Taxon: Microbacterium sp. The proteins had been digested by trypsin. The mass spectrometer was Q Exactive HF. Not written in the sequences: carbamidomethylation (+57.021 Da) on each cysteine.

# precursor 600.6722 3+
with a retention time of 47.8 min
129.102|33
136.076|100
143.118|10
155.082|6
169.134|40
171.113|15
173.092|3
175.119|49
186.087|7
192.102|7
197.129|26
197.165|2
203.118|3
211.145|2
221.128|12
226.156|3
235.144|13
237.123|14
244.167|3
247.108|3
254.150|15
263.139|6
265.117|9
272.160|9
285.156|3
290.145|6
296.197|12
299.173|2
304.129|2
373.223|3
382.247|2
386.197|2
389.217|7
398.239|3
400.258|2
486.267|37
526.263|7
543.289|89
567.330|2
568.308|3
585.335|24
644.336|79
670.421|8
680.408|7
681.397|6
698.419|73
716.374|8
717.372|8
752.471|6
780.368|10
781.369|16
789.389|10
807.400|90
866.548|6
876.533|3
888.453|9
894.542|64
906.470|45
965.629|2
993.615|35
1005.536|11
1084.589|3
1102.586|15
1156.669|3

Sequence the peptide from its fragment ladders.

The 3+ precursor at m/z 600.6722 corresponds to a neutral mass of 1798.995 Da.

Beginning at water plus a proton (19.018), read the y ions from the C-terminus:
y1 175.119: +156.101 = R
y2 290.145: +115.026 = D
y3 389.217: +99.072 = V
y4 486.267: +97.050 = P
y5 543.289: +57.022 = G
y6 644.336: +101.047 = T
y7 807.400: +163.064 = Y
y8 906.470: +99.070 = V
y9 1005.536: +99.066 = V
y10 1102.586: +97.050 = P
Between the last y ion and the whole peptide (MH+): 697.42 = unidentified residues

Starting from a proton (1.007), the b series reads from the N-terminus:
b? 400.258: +399.251 = unidentified residues
b? 585.335: +185.077 = tentatively A + N, or G + Q, order unknown
b? 698.419: +113.084 = L/I
b? 894.542: +196.123 = tentatively P + V, order unknown
b? 993.615: +99.073 = V
b? 1156.669: +163.054 = Y

Combined: [399.251 Da][185.077 Da]LPVVYTGPVDR. These steps give only the mass of each gap. Read L as L or I.

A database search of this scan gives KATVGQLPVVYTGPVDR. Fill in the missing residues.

399.251 Da is KATV, whose residues add up to 399.248.
185.077 Da is GQ, whose residues add up to 185.080.
Whole peptide: calculated 1798.994 Da, measured 1798.995.

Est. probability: 0.99
Ion assignments:
immonium Y: 136.076
int GP: 155.082
int PV-CO: 169.134
int AT: 173.092
y1+: 175.119
int GQ: 186.087
int PV: 197.129
int LP: 211.145
int YT-CO: 237.123
int YT-H2O: 247.108
int GPV: 254.150
y5-H2O++: 263.139
int YT: 265.117
int ATV: 272.160
int VGQ: 285.156
y2+: 290.145
int PVV: 296.197
int GQL: 299.173
b4-H2O+: 382.247
y3+: 389.217
b8++: 398.239
b4+: 400.258
y4+: 486.267
y5-NH3+: 526.263
y5+: 543.289
b6-H2O+: 567.330
b6-NH3+: 568.308
b6+: 585.335
y6+: 644.336
a7+: 670.421
b7-H2O+: 680.408
b7-NH3+: 681.397
b7+: 698.419
y7-H2O+: 789.389
y7+: 807.400
a9+: 866.548
b9-H2O+: 876.533
y8-H2O+: 888.453
b9+: 894.542
y8+: 906.470
b10+: 993.615
y9+: 1005.536
y10-H2O+: 1084.589
y10+: 1102.586
b11+: 1156.669